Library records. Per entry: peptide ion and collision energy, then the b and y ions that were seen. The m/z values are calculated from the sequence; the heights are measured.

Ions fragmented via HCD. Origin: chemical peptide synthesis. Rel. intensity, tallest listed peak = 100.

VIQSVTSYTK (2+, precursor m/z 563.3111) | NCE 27
{147.113, 5} "y1"
{213.160, 59} "b2"
{248.160, 9} "y2"
{300.155, 1} "y5++"
{341.218, 20} "b3"
{349.690, 2} "y6++"
{411.224, 9} "y3"
{428.250, 4} "b4"
{457.235, 23} "y8++"
{498.256, 20} "y4"
{513.777, 12} "y9++"
{527.319, 1} "b5"
{599.304, 39} "y5"
{628.366, 1} "b6"
{698.372, 16} "y6"
{715.398, 1} "b7"
{785.404, 74} "y7"
{913.463, 100} "y8"
{1026.547, 6} "y9"

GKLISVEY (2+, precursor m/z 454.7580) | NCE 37
{182.081, 100} "y1"
{186.124, 31} "b2"
{299.208, 26} "b3"
{311.124, 4} "y2"
{412.292, 12} "b4"
{499.324, 9} "b5"
{598.392, 6} "b6"
{727.435, 1} "b7"

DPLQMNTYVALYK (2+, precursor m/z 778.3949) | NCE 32
{147.113, 28} "y1"
{213.087, 99} "b2"
{310.176, 60} "y2"
{326.171, 74} "b3"
{423.260, 33} "y3"
{454.230, 57} "b4"
{494.297, 73} "y4"
{585.270, 15} "b5"
{593.366, 31} "y5"
{615.813, 2} "y10++"
{699.313, 4} "b6"
{720.881, 10} "y12++"
{756.429, 26} "y6"
{800.361, 8} "b7"
{857.477, 25} "y7"
{963.424, 8} "b8"
{971.520, 56} "y8"
{1062.492, 4} "b9"
{1102.560, 100} "y9"
{1133.530, 6} "b10"
{1230.619, 59} "y10"
{1343.703, 19} "y11"